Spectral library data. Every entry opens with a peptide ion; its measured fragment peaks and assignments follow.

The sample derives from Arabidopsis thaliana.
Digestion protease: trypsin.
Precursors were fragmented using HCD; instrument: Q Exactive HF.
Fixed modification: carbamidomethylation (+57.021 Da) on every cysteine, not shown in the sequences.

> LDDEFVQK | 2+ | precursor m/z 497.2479
115.0870(4.8%)
120.0810(8.4%) = imm F
129.1027(27.3%) = y1-H2O
130.0860(6.7%) = y1-NH3
136.0761(2.8%)
143.1183(4.9%)
147.1127(20.8%) = y1
157.1338(10.1%)
183.1129(30.8%)
201.1237(54.7%) = a2
208.6961(17.0%)
208.7204(10.2%)
219.1490(3.9%) = int(FV-CO)
228.1347(5.5%) = int(VQ)
229.1182(40.0%) = b2
237.3279(2.4%)
239.1493(4.0%)
240.1344(13.0%)
245.0775(14.6%) = int(DE)
247.1430(3.7%) = int(FV)
257.1610(22.8%) = y2-H2O
258.1440(35.2%) = y2-NH3
275.1706(36.6%) = y2
277.1180(3.8%) = int(EF)
302.0882(13.4%)
344.1462(10.2%) = b3
360.1039(17.7%) = int(DDE)
374.2404(28.2%) = y3
375.2017(3.0%) = int(FVQ)
376.1841(2.3%) = int(EFV)
392.1450(27.2%) = int(DEF)
427.1841(4.0%)
473.1932(3.0%) = b4
487.4295(2.2%)
489.1660(3.9%)
491.2124(9.2%) = int(DEFV)
507.1709(23.5%) = int(DDEF)
521.3090(24.5%) = y4
606.2401(10.4%)
632.3455(2.7%) = y5-H2O
633.3273(2.8%) = y5-NH3
650.3525(21.9%) = y5
734.3085(3.6%)
765.3776(79.3%) = y6
863.3777(3.7%) = y7-NH3
880.4043(100.0%) = y7
Confidence: secure

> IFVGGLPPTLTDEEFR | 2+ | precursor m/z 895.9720
110.0715(1.2%)
120.0810(6.8%) = imm F
133.8370(3.6%)
133.8494(1.0%)
133.9491(1.8%)
175.1195(2.4%) = y1
214.1187(3.7%) = int(VGG)
215.1382(1.1%) = int(TL)
219.1499(1.2%) = int(FV-CO)
223.1553(1.3%)
228.1342(3.7%) = int(GGL)
233.1651(14.3%) = a2
247.1436(1.0%) = int(FV)
251.1501(1.1%)
261.1597(21.1%) = b2
282.1812(1.4%)
299.2082(7.5%)
301.2265(2.3%)
302.0885(6.1%)
313.2238(1.5%)
315.2068(2.2%)
322.1879(6.3%) = y2
327.2032(6.4%) = int(VGGL)
329.2199(5.9%)
336.1665(1.2%)
341.2165(6.3%)
347.2085(2.6%)
360.2285(1.2%) = b3
361.1855(3.3%) = int(FVGG)
375.2012(12.2%)
395.2639(5.1%)
412.2921(3.0%)
428.2885(4.5%)
429.2457(6.2%)
440.2875(6.0%)
446.2758(14.0%) = a5
451.2349(1.2%) = y3
460.2917(5.0%)
474.2707(19.5%) = b5
488.2863(11.0%)
514.3394(1.0%)
542.3351(6.5%)
554.2664(2.5%) = y9++
559.3588(16.2%) = a6
580.2713(5.6%) = y4
587.3533(7.9%) = b6
593.7878(1.1%) = y10-H2O++
602.6824(1.1%)
602.7957(54.9%) = y10++
796.3456(2.4%) = y6
797.9086(2.9%)
883.4028(2.4%)
909.4281(1.1%) = y7
1010.4769(3.1%) = y8
1107.5288(8.4%) = y9
1186.5663(3.4%) = y10-H2O
1204.5841(100.0%) = y10
1204.8339(1.4%)
1317.6628(1.4%) = y11
1344.6571(4.3%)
1374.6968(4.2%) = y12
1431.7155(10.0%) = y13
1432.6998(5.5%)
1530.7740(3.5%) = y14
Confidence: secure

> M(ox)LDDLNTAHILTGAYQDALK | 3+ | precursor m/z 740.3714
110.0715(23.6%) = imm H
120.0809(11.0%)
124.1124(3.0%)
129.1021(8.7%) = y1-H2O
130.0320(2.9%)
130.0859(8.8%) = y1-NH3
136.0758(9.5%) = imm Y
141.1022(4.3%)
147.1121(16.4%) = y1
169.1336(28.7%)
197.1277(11.3%) = b2-CH4SO
201.1246(3.0%)
217.1362(3.9%)
233.1318(100.0%) = a2
233.1590(3.5%)
260.1967(4.9%) = y2
261.1268(23.1%) = b2
261.1559(3.3%)
284.1248(3.0%)
302.0914(23.3%)
312.1546(4.1%) = b3-CH4SO
331.2338(9.9%) = y3
376.1528(11.8%) = b3
428.1913(2.4%)
446.2633(4.9%) = y4
468.2263(3.0%)
482.2315(20.8%)
482.7264(7.6%)
491.1805(10.5%) = b4
505.2265(2.9%) = b9-H2O++
514.2269(17.3%) = b9++
538.7729(3.0%)
571.2693(3.2%)
574.3237(2.7%) = y5
595.3154(4.1%)
630.2708(2.4%)
652.3051(4.3%)
665.3585(13.3%) = y12++
719.0374(13.2%) = precursor-CH4SO+++
731.3626(3.1%)
735.0349(2.9%)
737.3821(10.7%) = y6
767.3248(3.5%)
808.4198(11.8%) = y7
826.3929(4.4%) = b8-CH4SO
864.9644(10.5%) = y16++
865.4468(31.0%) = y8
866.4338(4.5%)
880.4083(8.1%)
890.4113(2.9%)
922.4834(15.1%) = y17++
934.4594(2.8%)
959.4854(2.8%)
966.4901(36.3%) = y9
971.4833(3.6%) = y18-NH3++
979.9963(51.2%) = y18++
993.5041(5.2%)
1036.5297(8.6%) = y19++
1041.5277(10.6%)
1049.5747(3.4%)
1079.5717(37.1%) = y10
1192.6472(17.0%) = y11
1329.6995(3.8%) = y12
1389.5519(2.7%)
Confidence: secure

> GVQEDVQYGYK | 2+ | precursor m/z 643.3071
101.0715(27.7%) = imm Q
110.0717(4.0%)
120.0811(3.0%)
129.1024(100.0%) = a2
130.0872(13.1%) = y1-NH3
136.0758(27.0%) = imm Y
147.1128(24.5%) = y1
157.0970(29.5%) = b2
175.1197(2.1%)
187.1076(20.0%) = int(DV-CO)
201.0887(3.2%)
201.1239(2.2%)
213.0870(3.1%)
215.1025(8.1%) = int(DV)
218.1483(2.3%)
228.1335(3.5%) = int(VQ)
230.1143(3.2%) = int(QE-CO)
240.0992(2.6%) = int(QE-H2O)
241.0812(11.5%)
257.1601(2.6%) = a3
258.1080(13.2%) = int(QE)
285.1558(17.7%) = b3
302.0739(8.0%)
307.1409(2.0%)
310.1769(15.2%) = y2
330.1284(8.9%)
343.1605(2.1%) = int(DVQ)
356.1080(11.1%)
367.1965(24.8%) = y3
373.1342(4.1%) = int(QED)
388.6886(3.2%)
409.1746(2.7%)
427.1815(13.6%)
455.1767(10.4%)
509.2378(2.3%)
530.2615(36.5%) = y4
543.2053(2.3%)
556.2581(61.0%) = y9-H2O++
562.2663(2.4%)
565.2582(3.5%) = y9++
581.2644(3.0%)
621.2861(2.6%)
634.2969(13.1%) = precursor-H2O++
637.8069(2.4%)
639.3098(9.9%)
641.2950(17.0%) = y5-NH3
658.3195(31.2%) = y5
668.9917(3.0%)
669.3238(3.6%)
675.3352(2.4%)
692.3025(2.4%)
757.3900(22.1%) = y6
776.3650(3.7%)
872.4158(36.5%) = y7
953.5910(2.0%)
983.4340(3.9%)
987.4153(2.5%)
1001.4595(45.0%) = y8
1015.4324(2.5%)
1111.5023(3.4%) = y9-H2O
1112.4906(19.8%) = y9-NH3
1121.4862(2.8%) = b10-H2O
1129.5118(16.1%) = y9
1172.4989(2.0%)
Confidence: secure

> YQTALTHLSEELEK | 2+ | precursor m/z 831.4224
101.0711(7.7%) = imm Q
106.2106(7.2%)
110.0716(8.5%) = imm H
129.1020(43.1%) = y1-H2O
130.0852(9.5%) = y1-NH3
136.0761(100.0%) = imm Y
147.1127(24.7%) = y1
150.0739(6.8%)
175.1198(7.8%)
181.0977(49.8%)
190.0450(6.7%)
201.1224(10.3%) = int(LS)
210.0251(7.7%)
232.1391(8.1%)
244.0913(29.7%)
258.1439(9.3%) = y2-H2O
276.1545(26.4%) = y2
292.1300(79.6%) = b2
302.0799(84.0%)
319.1709(17.1%)
375.1644(8.5%) = b3-H2O
393.1769(10.2%) = b3
407.1576(13.2%)
432.2585(7.3%)
446.2001(11.8%) = b4-H2O
464.2147(15.5%) = b4
504.2391(14.1%)
518.2834(10.2%) = y4
571.2695(7.8%)
600.8530(7.0%)
665.3082(9.5%)
685.2573(12.5%)
685.8619(13.4%) = y12++
700.8291(10.7%)
704.3199(9.2%)
734.3597(12.2%) = y6
755.3856(8.5%)
813.3673(11.5%)
821.8616(30.7%)
822.4097(30.4%) = precursor-H2O++
839.3196(8.4%)
847.4415(13.9%) = y7
980.4532(9.8%)
984.4947(29.9%) = y8
1026.4968(9.4%)
1085.5475(63.4%) = y9
1086.5309(9.7%)
1130.5452(8.4%)
1140.4976(11.0%)
1141.4891(12.3%)
1198.6473(14.1%) = y10
1269.6638(15.5%) = y11
1273.6030(11.9%) = b11
1370.7343(63.1%) = y12
1371.7190(9.1%)
Confidence: secure

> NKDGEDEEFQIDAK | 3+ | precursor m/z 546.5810
102.0555(41.3%) = imm E
110.0714(7.3%)
120.0809(100.0%) = imm F
129.1023(39.5%) = y1-H2O
130.0865(10.9%) = y1-NH3
136.0754(21.8%)
147.1128(23.1%) = y1
165.1019(12.2%)
187.1443(22.9%)
199.1805(7.7%)
200.1391(5.4%) = y2-H2O
218.1499(59.7%) = y2
226.1185(11.9%) = b2-NH3
241.0822(6.7%)
243.1454(7.6%) = b2
245.0769(10.1%) = int(ED)
276.1345(24.5%) = int(FQ)
277.9741(7.6%)
302.0611(11.5%)
302.1023(36.5%)
304.1636(6.5%)
333.1764(54.0%) = y3
338.6188(5.2%)
352.9085(36.2%)
358.1714(8.4%) = b3
361.1987(5.1%) = y6++
446.2616(53.0%) = y4
504.2454(7.0%) = int(FQID)
522.7476(6.8%)
544.2416(7.0%) = b5
556.3123(9.9%) = y5-H2O
557.2935(32.9%) = y5-NH3
574.3191(42.3%) = y5
593.2648(19.4%)
641.2495(5.4%) = b6-H2O
659.2634(27.3%) = b6
664.3057(7.0%)
686.3464(5.0%)
705.6940(5.1%)
721.3863(62.3%) = y6
788.3086(21.9%) = b7
850.4238(18.9%) = y7
917.3504(19.7%) = b8
Confidence: secure